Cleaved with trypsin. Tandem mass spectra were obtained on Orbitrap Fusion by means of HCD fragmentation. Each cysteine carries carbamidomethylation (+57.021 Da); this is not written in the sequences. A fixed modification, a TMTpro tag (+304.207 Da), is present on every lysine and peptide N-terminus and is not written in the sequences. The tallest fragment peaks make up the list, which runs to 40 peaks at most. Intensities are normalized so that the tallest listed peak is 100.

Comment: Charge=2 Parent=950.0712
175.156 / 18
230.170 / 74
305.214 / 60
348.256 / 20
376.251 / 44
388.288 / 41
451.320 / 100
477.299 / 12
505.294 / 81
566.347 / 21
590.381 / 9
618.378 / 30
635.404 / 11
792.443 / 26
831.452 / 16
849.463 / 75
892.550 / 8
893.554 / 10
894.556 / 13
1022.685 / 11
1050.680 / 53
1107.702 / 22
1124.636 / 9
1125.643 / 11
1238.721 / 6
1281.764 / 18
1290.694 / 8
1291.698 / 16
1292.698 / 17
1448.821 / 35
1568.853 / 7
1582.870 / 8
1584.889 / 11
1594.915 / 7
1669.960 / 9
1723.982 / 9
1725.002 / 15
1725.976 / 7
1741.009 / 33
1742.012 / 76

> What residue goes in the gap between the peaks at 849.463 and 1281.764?
The distance between the peaks is 432.301, which fits the residue mass of lysine (K) with a TMTpro tag, 432.302.

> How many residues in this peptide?
Length: 9 residues.

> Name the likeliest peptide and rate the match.
AEIKGPEDK (high, 99%)

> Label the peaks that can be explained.
ion	m/z
y1	451.32
b2	505.29
y5	849.46
intact tag	305.21
b4	1050.68
b1	376.25
b8	1448.82
b3	618.38
y4	792.44
b5	1107.70
y2	566.35
a1	348.26
y6	1281.76
y5-H2O	831.45
a2	477.30
a4	1022.69
a3	590.38